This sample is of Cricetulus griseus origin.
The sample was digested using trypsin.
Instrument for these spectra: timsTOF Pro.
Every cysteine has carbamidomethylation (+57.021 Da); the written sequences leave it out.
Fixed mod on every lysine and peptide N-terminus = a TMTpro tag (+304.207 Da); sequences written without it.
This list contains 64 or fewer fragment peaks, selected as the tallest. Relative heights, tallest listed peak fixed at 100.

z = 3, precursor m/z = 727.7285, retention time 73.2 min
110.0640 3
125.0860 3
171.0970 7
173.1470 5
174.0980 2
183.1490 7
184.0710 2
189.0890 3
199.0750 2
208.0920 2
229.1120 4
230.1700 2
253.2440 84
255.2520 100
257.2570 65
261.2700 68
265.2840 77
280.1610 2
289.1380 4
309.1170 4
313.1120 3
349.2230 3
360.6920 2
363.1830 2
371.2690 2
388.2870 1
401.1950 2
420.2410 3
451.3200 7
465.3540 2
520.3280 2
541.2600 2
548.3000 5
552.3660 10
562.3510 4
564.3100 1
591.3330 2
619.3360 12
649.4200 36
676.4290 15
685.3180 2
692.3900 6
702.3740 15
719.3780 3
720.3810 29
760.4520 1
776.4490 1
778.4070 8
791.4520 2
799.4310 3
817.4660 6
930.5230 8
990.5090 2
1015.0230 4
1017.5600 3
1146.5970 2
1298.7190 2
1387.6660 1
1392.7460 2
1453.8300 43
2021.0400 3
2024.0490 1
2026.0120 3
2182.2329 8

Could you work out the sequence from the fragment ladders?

The precursor appears at m/z 727.7285 with charge 3+; its neutral mass is 2180.164 Da.

The y ions, taken from the C-terminus, build up from water plus a proton (19.018):
y1 451.3200: +432.3022 = K(+304.21)
y2 552.3660: +101.0460 = T
y3 649.4200: +97.0540 = P
Step from the last y ion to MH+: 1531.75 = a gap, left open

We read the b series from the N-terminus, starting from a proton (1.007):
b1 420.2410: +419.2337 = D with the terminal +304.21
b2 548.3000: +128.0590 = Q
b3 619.3360: +71.0360 = A
b4 720.3810: +101.0450 = T
b6 930.5230: +210.1420 = maybe L/I + P; order not shown
b7 1017.5600: +87.0370 = S
b8 1146.5970: +129.0370 = E

Given the precursor mass, the b ion at 1146.5970 and the y ion at 649.4200 break bonds that are 386.16 apart: a gap, left open

Sequence with mass gaps: DQAT<gap 210.1420>SE<gap 386.16>PTK.

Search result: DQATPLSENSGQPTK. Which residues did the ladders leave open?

210.1420: PL, 210.137 by calculation
386.16: NSGQ, 386.155 by calculation
The whole peptide comes to 2180.157 Da, against 2180.164 measured.

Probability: 0.99
Peak identities:
451.3200,y1
552.3660,y2
649.4200,y3
420.2410,b1
548.3000,b2
619.3360,b3
720.3810,b4
930.5230,b6
1017.5600,b7
1146.5970,b8
760.4520,y4-NH3
817.4660,y5-NH3
702.3740,b4-H2O
799.4310,b5-H2O
1387.6660,b11-NH3
692.3900,a4
541.2600,int PLSEN